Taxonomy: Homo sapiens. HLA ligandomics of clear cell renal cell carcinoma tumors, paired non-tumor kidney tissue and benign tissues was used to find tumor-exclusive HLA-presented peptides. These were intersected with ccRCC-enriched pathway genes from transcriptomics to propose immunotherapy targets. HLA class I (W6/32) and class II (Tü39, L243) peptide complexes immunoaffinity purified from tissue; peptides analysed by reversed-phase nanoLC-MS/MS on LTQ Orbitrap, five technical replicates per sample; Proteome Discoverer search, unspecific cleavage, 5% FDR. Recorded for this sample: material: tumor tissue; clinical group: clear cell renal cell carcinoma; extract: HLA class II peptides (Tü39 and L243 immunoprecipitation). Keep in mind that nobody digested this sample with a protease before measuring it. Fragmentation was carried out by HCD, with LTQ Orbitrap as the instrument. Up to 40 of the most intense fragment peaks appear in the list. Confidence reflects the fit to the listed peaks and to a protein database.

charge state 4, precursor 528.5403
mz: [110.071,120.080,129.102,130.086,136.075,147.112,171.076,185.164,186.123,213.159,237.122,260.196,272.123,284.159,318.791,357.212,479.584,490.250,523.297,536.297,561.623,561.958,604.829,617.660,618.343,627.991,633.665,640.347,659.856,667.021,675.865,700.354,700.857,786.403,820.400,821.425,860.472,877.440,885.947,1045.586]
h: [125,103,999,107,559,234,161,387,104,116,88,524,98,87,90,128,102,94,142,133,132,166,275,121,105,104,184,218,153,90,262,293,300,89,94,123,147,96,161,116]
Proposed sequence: IVKEYQAAYGKELKDDLK - 99%
Molecular formula: C96H155N23O30 | Mass error: +0.5 ppm | Share of listed intensity explained: 67% | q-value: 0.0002 | Neutral mass: 2110.132 Da | Order not fixed by the main ion series: I1-V2, Y5-Q6, G10-K11, E12-L13
Annotated peaks:
* 147.112 = y1
* 260.196 = y2
* 490.250 = y4
* 618.343 = y5
* 860.472 = y7
* 1045.586 = y9
* 523.297 = y9^2+
* 604.829 = y10^2+
* 640.347 = y11^2+
* 675.865 = y12^2+
* 821.425 = y14^2+
* 885.947 = y15^2+
* 633.665 = y16^3+
* 213.159 = b2
* 129.102 = y1-H2O
* 130.086 = y1-NH3
* 357.212 = y3-H2O
* 877.440 = y15-NH3^2+
* 185.164 = a2
* 186.123 = internal GK
* 136.075 = imm. Y